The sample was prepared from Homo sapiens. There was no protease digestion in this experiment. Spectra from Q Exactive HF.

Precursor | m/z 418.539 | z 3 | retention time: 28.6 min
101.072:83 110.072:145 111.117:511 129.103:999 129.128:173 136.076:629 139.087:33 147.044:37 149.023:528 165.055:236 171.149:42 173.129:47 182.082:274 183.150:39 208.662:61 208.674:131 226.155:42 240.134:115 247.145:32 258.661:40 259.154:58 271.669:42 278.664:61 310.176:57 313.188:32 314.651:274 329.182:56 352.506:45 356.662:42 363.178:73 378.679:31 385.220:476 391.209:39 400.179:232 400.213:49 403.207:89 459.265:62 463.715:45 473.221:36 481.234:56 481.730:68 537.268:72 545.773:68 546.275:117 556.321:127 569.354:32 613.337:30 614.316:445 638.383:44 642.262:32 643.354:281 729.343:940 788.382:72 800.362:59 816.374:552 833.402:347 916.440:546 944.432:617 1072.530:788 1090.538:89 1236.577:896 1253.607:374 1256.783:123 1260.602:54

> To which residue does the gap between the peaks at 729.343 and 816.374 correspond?
The two peaks differ by 87.031; this matches serine (S), residue mass 87.032.

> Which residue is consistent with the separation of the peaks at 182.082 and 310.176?
The spacing comes out at 128.094. That corresponds to lysine (K), residue mass 128.095.

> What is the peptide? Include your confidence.
- RRWDDSQKY - near certain

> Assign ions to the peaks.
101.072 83 immonium Q
110.072 145 ?
111.117 511 ?
129.103 999 ?
129.128 173 ?
136.076 629 immonium Y
139.087 33 ?
147.044 37 ?
149.023 528 ?
165.055 236 ?
171.149 42 ?
173.129 47 ?
182.082 274 y1
183.150 39 ?
208.662 61 ?
208.674 131 ?
226.155 42 ?
240.134 115 ?
247.145 32 ?
258.661 40 ?
259.154 58 ?
271.669 42 ?
278.664 61 ?
310.176 57 y2
313.188 32 ?
314.651 274 ?
329.182 56 ?
352.506 45 ?
356.662 42 b5-NH3++
363.178 73 ?
378.679 31 ?
385.220 476 ?
391.209 39 ?
400.179 232 b6-NH3++
400.213 49 ?
403.207 89 ?
459.265 62 ?
463.715 45 b7-H2O++
473.221 36 ?
481.234 56 ?
481.730 68 ?
537.268 72 ?
545.773 68 ?
546.275 117 ?
556.321 127 ?
569.354 32 ?
613.337 30 ?
614.316 445 b4
638.383 44 ?
642.262 32 ?
643.354 281 ?
729.343 940 b5
788.382 72 a6
800.362 59 ?
816.374 552 b6
833.402 347 ?
916.440 546 a7
944.432 617 b7
1072.530 788 b8
1090.538 89 ?
1236.577 896 ?
1253.607 374 parent
1256.783 123 ?
1260.602 54 ?

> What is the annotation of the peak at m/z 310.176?
m/z 310.176 is y2: the last 2 residues (KY), charge 1+.

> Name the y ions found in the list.
y1 and y2.